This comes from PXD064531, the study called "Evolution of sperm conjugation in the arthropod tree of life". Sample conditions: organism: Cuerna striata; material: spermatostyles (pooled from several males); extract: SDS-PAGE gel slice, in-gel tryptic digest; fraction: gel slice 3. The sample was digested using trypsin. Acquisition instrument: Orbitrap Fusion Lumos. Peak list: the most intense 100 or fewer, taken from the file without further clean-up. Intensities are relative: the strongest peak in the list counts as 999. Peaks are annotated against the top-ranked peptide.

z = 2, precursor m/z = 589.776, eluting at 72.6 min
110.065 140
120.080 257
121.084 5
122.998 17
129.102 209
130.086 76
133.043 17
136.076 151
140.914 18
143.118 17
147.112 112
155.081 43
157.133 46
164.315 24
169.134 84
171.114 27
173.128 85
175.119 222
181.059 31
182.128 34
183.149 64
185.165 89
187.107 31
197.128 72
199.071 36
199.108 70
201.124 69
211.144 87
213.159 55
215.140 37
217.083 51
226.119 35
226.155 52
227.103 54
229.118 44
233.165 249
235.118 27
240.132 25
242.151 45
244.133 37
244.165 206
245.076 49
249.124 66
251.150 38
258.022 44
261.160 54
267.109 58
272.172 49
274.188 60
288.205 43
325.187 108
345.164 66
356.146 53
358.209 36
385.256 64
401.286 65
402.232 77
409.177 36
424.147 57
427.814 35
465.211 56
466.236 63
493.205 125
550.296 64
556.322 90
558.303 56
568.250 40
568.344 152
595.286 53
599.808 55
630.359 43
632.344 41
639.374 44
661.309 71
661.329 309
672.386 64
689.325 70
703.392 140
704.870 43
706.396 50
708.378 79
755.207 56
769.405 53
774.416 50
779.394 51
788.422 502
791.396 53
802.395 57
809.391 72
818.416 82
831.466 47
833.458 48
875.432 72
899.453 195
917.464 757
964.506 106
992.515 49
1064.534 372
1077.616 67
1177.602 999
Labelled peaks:
  120.080 imm F
  121.084 imm F iso1
  175.119 y1
  199.071 b2-H2O
  217.083 b2
  288.205 y2
  385.256 y3
  556.322 y5
  703.392 y6
  818.416 y7
  875.432 y8
Plausible peptides:
#1 [Acetyl]-SSSGDFGNPLR (90%)
Mods: acetylation on the N-terminus; Calculated monoisotopic mass: 1177.5364 Da; Intensity explained: 11%; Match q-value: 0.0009; Protein match: Uncharacterized protein (g.9424, A0A1B6EJX1); Position in protein: 2-12; Neutral mass: 1177.537 Da